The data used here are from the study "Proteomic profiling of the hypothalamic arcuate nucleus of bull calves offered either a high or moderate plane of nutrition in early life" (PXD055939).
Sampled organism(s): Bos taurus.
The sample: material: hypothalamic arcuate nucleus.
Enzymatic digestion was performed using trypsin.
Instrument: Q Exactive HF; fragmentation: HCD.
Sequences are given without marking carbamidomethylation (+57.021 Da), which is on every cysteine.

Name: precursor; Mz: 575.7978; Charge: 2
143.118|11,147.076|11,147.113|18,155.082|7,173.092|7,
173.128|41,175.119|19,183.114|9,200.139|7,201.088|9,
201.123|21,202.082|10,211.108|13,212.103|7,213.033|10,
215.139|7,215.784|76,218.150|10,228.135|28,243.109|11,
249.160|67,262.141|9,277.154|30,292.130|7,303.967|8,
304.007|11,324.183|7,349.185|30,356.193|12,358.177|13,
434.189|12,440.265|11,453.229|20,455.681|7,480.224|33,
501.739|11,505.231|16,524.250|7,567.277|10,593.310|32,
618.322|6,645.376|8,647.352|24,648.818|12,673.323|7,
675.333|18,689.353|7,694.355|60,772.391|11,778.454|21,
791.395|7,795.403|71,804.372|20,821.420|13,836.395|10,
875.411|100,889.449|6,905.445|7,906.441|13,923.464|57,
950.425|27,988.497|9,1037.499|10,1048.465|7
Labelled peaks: y1 +R (175.12), y3 +SS (349.19), y4 +M (480.22), y5 +L (593.31), y6 +T (694.36), y7 +T (795.40), y8 +Q (923.46), y9 +N (1037.50), b2 +LN (228.14), b3 +Q (356.19), b8 (889.45), y8-H2O (905.45), y8-NH3 (906.44), y8-H2O 2+ (453.23), b2-NH3 (211.11), a2 (200.14)
Sequences that fit:
1. LNQTTLMSSR (0.99)
Share of listed intensity explained: 34% | Precursor neutral mass: 1149.581 Da